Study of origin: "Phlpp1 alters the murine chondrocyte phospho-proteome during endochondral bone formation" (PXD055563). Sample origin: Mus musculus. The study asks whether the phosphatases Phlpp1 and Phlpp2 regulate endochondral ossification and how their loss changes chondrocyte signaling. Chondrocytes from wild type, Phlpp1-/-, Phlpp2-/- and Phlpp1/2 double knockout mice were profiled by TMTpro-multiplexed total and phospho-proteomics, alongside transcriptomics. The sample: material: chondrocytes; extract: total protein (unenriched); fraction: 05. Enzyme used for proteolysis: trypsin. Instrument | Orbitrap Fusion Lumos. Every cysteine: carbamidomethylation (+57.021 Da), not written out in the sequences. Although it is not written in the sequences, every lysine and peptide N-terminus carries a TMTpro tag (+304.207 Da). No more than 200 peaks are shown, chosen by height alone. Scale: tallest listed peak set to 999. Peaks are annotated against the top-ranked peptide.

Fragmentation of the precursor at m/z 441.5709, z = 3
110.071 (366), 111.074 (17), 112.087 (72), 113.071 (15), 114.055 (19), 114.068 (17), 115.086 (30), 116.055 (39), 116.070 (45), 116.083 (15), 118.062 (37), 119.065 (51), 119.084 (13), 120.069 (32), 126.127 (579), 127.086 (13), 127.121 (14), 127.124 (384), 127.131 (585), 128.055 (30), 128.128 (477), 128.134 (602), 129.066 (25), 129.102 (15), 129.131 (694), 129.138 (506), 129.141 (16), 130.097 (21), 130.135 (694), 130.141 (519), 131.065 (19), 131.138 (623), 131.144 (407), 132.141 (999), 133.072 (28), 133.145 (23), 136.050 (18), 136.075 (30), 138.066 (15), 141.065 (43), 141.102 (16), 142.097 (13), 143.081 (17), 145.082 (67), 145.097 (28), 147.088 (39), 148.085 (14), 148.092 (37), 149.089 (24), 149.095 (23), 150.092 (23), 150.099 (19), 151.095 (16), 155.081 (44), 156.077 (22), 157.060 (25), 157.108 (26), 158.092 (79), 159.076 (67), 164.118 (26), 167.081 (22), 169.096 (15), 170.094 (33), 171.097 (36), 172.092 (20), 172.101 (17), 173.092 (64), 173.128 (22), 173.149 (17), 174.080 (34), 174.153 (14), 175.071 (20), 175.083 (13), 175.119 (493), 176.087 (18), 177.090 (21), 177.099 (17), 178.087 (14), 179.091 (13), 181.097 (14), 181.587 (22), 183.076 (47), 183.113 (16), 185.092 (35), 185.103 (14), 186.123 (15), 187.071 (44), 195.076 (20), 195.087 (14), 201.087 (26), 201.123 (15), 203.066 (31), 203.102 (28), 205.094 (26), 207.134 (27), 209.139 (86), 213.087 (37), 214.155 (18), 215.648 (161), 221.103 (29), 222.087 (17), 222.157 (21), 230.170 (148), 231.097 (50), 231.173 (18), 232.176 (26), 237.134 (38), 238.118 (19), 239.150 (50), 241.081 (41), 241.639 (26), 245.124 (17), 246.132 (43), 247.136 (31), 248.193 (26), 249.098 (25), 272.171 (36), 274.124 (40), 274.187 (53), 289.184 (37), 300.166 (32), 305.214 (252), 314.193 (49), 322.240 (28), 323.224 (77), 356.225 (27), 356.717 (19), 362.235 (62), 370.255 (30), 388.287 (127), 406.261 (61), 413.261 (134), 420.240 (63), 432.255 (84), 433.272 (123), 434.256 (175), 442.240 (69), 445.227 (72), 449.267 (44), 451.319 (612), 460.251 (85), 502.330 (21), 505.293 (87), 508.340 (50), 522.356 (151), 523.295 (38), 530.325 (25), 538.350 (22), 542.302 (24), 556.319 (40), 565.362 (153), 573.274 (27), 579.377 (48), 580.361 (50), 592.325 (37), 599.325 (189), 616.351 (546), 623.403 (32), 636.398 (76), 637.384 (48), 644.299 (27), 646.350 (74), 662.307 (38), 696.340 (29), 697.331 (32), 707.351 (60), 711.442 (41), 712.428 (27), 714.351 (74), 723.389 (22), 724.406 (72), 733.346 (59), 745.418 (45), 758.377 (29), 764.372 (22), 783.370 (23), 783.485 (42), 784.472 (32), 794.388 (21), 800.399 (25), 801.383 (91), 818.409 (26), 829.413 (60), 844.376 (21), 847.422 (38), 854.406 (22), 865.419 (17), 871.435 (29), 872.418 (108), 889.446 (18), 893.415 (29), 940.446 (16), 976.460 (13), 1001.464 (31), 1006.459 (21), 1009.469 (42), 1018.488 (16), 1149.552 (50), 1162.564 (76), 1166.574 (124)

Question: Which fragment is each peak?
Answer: [(175.119, "y1"), (215.648, "y3++"), (616.351, "y5"), (818.409, "y7"), (889.446, "y8"), (445.227, "y8++"), (434.256, "b1"), (505.293, "b2"), (592.325, "b3"), (707.351, "b4"), (764.372, "b5"), (893.415, "b6"), (157.108, "y1-H2O"), (158.092, "y1-NH3"), (314.193, "y2-NH3"), (413.261, "y3-NH3"), (207.134, "y3-NH3++"), (542.302, "y4-NH3"), (599.325, "y5-NH3"), (300.166, "y5-NH3++"), (714.351, "y6-NH3"), (800.399, "y7-H2O"), (801.383, "y7-NH3"), (871.435, "y8-H2O"), (872.418, "y8-NH3"), (406.261, "a1"), (865.419, "a6"), (442.240, "int. GEVR"), (112.087, "immonium R-NH3"), (305.214, "whole tag"), (126.127, "reporter ion"), (127.121, "reporter ion"), (127.124, "reporter ion"), (127.131, "reporter ion"), (128.128, "reporter ion"), (128.134, "reporter ion"), (129.131, "reporter ion"), (129.138, "reporter ion"), (129.141, "reporter ion"), (130.135, "reporter ion"), (130.141, "reporter ion"), (131.138, "reporter ion"), (131.144, "reporter ion"), (132.141, "reporter ion"), (133.145, "reporter ion")]

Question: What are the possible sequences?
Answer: EASDGEVRR - very high, 99%